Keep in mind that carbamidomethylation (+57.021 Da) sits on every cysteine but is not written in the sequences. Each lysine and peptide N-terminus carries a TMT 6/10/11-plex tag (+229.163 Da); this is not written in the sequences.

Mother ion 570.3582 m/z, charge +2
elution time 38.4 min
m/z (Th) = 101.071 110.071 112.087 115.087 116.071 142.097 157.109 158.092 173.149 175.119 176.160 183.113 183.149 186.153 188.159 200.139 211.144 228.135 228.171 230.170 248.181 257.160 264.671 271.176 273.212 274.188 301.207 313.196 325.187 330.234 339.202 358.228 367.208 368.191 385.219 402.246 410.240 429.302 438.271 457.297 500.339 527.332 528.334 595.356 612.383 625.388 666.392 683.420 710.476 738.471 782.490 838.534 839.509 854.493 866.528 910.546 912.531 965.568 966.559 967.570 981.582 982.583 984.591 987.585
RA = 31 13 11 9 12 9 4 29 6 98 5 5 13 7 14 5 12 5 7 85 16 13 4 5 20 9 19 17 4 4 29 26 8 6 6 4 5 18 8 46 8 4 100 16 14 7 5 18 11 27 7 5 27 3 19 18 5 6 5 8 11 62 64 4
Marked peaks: 101.07 = Q immonium, 112.09 = R-NH3 immonium, 157.11 = y1-H2O, 158.09 = y1-NH3, 175.12 = y1, 183.15 = internal PL-CO, 200.14 = internal QV-CO, 211.14 = internal PL, 228.14 = internal QV, 230.17 = intact tag, 257.16 = y2-NH3, 273.21 = a1, 274.19 = y2, 301.21 = b1, 325.19 = internal GVAP, 330.23 = a2, 339.20 = internal PLQ, 358.23 = b2, 385.22 = y3-NH3, 402.25 = y3, 410.24 = internal APLQ, 429.30 = a3, 438.27 = internal PLQV, 457.30 = b3, 500.34 = a4, 528.33 = b4, 595.36 = y5-NH3, 612.38 = y5, 625.39 = b5, 666.39 = y6-NH3, 683.42 = y6, 710.48 = a6, 738.47 = b6, 782.49 = y7, 838.53 = a7, 839.51 = y8, 866.53 = b7
Possible identities: {"AGVAPLQVR": "99%"}
Calculated monoisotopic mass: 1138.7025 Da | Cleavages seen: 8 of 8 | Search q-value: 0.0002 | Taxon: Oreochromis niloticus | Precursor neutral mass: 1138.702 Da | Residues whose order the peaks leave open: none

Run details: Sample origin: Oreochromis niloticus niloticus. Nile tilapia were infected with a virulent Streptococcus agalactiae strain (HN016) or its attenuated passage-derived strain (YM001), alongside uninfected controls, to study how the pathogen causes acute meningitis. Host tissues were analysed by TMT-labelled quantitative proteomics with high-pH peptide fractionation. Tissue lysis in urea/SDS, reduction, alkylation, trypsin digestion, TMT labelling, pooling, high-pH reversed-phase fractionation, then nanoLC C18 with Q Exactive MS/MS (m/z 350-1300). Sample conditions: fraction: 10. Proteolysis was carried out with trypsin. Mass spectrometer: Q Exactive. Fragmentation method: HCD.